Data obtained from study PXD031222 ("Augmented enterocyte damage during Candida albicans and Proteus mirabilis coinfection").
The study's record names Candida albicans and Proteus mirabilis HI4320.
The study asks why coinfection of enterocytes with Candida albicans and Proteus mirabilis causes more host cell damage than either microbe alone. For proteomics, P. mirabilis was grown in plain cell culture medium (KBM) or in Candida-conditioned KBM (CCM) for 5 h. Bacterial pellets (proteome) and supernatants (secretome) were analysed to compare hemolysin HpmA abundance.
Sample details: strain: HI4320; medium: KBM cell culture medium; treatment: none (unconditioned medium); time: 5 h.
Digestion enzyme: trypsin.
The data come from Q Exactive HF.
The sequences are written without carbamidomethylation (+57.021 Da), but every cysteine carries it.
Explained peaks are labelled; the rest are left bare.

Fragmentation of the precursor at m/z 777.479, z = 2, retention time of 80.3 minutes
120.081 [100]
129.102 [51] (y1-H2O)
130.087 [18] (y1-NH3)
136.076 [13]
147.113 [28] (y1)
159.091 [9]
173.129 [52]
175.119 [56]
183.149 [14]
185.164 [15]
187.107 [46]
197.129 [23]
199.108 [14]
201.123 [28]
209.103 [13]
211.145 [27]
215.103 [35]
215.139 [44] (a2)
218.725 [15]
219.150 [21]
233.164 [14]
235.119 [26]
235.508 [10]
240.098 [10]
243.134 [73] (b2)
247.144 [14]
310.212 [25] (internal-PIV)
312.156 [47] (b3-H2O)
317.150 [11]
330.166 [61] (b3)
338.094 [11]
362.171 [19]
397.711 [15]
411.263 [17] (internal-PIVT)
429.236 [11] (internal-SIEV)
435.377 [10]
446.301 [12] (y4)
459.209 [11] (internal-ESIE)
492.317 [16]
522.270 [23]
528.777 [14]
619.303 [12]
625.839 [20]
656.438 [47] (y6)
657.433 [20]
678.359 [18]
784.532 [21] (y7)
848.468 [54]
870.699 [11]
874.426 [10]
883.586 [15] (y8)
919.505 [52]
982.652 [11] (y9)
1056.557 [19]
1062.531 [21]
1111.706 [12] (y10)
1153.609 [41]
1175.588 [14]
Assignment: LESIEVVKPIVTVK, probability 0.99
Modifications: none; Cleavages seen: 9 of 13; Neutral mass: 1552.943 Da; Peptide ends: one end was not made by the enzyme